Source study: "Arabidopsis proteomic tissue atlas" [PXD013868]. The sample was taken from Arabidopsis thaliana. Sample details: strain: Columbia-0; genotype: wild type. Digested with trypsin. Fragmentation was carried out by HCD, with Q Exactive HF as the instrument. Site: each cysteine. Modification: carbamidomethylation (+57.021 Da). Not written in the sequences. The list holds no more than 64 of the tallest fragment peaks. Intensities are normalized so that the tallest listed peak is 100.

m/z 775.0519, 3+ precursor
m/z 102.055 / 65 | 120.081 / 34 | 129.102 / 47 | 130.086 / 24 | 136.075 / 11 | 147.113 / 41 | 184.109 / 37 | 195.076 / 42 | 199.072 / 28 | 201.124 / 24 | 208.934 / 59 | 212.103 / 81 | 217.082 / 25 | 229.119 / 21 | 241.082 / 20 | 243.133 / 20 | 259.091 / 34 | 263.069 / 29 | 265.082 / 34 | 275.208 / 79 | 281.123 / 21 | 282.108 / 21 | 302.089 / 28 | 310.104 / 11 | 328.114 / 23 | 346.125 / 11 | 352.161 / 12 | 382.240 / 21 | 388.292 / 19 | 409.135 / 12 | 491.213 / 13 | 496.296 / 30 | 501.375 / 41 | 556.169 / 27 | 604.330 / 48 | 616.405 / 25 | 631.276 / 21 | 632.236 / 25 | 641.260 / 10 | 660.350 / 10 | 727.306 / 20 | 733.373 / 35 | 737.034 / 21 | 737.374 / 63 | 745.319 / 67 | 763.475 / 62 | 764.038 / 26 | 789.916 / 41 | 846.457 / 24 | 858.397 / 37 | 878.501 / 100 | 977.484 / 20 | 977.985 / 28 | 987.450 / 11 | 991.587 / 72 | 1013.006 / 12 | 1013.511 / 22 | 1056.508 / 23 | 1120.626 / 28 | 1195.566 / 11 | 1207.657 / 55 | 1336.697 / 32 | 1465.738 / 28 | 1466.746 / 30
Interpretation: NPSADM[Oxidation]LLEESELDFDLIKK, probability 0.95
Modified residues: oxidation on M6; Elemental formula: C101H163N23O37S; Mass error: +1.6 ppm; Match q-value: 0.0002; Precursor neutral mass: 2322.134 Da; Residues the ladder does not order: D5-M6
Annotation: 102.055 E immonium; 120.081 F immonium; 129.102 y1-H2O; 130.086 y1-NH3; 147.113 y1; 184.109 a2; 195.076 b2-NH3; 199.072 ES-H2O internal; 201.124 LD-CO internal; 212.103 b2; 217.082 ES internal; 229.119 LD internal; 241.082 EE-H2O internal; 243.133 LE internal; 259.091 EE internal; 263.069 DM[Oxidation] internal; 275.208 y2; 281.123 b3-H2O; 282.108 b3-NH3; 328.114 EES-H2O internal; 346.125 EES internal; 352.161 b4-H2O; 382.240 y6^2; 388.292 y3; 491.213 LDFD internal; 496.296 y8^2; 501.375 y4; 604.330 y10^2; 616.405 y5; 631.276 PSADM[Oxidation]L internal; 632.236 b6; 727.306 b7-H2O; 733.373 y12^2; 737.034 y19^3; 745.319 b7; 763.475 y6; 789.916 y13^2; 846.457 y14^2; 858.397 b8; 878.501 y7; 977.484 y16^2; 977.985 y16^2 iso1; 987.450 b9; 991.587 y8; 1013.006 y17^2; 1013.511 y17^2 iso1; 1120.626 y9; 1207.657 y10; 1336.697 y11; 1465.738 y12; 1466.746 y12 iso1